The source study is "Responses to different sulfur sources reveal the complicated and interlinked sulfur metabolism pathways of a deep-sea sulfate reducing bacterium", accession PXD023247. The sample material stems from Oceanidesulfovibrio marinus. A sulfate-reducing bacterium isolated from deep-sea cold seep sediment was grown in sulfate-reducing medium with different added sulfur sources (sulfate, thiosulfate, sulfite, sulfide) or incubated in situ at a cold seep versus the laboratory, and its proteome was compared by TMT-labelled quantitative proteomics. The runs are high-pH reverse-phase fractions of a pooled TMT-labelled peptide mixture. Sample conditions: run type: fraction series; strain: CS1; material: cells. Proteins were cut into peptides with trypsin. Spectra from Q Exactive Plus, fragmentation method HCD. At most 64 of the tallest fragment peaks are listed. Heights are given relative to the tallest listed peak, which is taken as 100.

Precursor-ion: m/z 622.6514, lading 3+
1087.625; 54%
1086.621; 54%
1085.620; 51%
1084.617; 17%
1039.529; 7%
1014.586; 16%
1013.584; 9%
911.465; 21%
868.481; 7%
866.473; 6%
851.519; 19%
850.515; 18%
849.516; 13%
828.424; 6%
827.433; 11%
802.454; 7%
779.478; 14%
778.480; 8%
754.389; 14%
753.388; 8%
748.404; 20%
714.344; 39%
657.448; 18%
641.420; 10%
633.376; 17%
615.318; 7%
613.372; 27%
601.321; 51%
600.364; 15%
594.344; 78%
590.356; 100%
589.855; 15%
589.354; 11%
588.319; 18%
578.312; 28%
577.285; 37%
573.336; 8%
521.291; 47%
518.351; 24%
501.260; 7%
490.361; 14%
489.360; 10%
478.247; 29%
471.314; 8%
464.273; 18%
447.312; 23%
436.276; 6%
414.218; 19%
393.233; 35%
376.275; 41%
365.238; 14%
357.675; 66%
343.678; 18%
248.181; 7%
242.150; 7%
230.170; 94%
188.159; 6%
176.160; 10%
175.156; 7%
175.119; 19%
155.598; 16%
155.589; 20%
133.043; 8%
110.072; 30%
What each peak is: 376.28 y1 +K[TMT6plex], 447.31 y2 +A, 518.35 y3 +A, 633.38 y4 +D, 748.40 y5 +D, 911.47 y6 +Y, 1039.53 y7 +Q, 577.29 b3 +[TMT6plex]-MTD, 714.34 b4 +H, 357.68 b4^2, 827.43 b5 +I, 414.22 b5^2, 478.25 b6^2 +Q, 110.07 immonium H, 230.17 cleaved tag
Peptide call: [TMT6plex]-MTDHIQYDDAAK[TMT6plex]
ID confidence: 0.90
Theoretical neutral mass: 1864.9395 Da
Mass error: -3.8 ppm
Matched intensity: 33%
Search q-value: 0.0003
Protein: Methylthioribose-1-phosphate isomerase (mtnA, A0A6P1ZH20)
Residues: 1-12